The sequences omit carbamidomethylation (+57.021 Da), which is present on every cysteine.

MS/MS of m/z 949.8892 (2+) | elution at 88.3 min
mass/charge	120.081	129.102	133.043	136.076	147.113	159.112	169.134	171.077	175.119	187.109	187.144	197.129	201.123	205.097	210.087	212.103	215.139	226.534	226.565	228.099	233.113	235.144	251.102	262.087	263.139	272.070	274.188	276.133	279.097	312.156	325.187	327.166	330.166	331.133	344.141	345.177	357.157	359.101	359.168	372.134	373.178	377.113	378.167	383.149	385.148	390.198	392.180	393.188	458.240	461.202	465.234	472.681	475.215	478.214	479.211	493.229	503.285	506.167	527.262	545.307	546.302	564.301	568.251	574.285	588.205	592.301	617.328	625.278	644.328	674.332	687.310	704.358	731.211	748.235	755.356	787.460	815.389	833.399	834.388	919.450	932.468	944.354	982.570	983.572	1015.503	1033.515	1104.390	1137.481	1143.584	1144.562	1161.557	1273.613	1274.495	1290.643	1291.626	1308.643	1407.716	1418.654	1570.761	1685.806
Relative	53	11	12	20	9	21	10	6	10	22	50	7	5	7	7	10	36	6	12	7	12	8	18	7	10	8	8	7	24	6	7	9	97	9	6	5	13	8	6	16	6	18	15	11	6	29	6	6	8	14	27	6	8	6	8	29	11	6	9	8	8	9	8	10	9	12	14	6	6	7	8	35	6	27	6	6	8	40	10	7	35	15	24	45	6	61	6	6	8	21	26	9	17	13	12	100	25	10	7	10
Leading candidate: CTDPNCPVCGLFGTSVD (good)
Precursor mass error: -0.3 ppm; Cleavages seen: 9 of 16; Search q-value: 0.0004; From protein: CRISPR system Cms endoribonuclease Csm3 (Ferpe_1552, H9UDM6); Position in protein: 79-95; Peptide ends: one end was not made by the enzyme
Fragment matches: imm. F 120.081; a1 133.043; y2 233.113; b2 262.087; b3-18 359.101; b3 377.113; y5 478.214; b5 588.205; y6 625.278; b6-17 731.211; b6 748.235; b8 944.354; b9 1104.390; b11 1274.495

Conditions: The biological source of the sample is Fervidobacterium pennivorans DSM 9078. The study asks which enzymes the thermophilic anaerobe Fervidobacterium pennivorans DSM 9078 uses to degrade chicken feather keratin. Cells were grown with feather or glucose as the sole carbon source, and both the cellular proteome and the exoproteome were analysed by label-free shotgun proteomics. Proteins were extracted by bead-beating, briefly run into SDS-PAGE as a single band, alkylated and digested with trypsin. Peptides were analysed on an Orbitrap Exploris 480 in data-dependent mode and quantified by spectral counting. Conditions of this sample: strain: DSM 9078; genome: CP003260. The digesting enzyme was trypsin. The mass spectrometer was Orbitrap Exploris 480.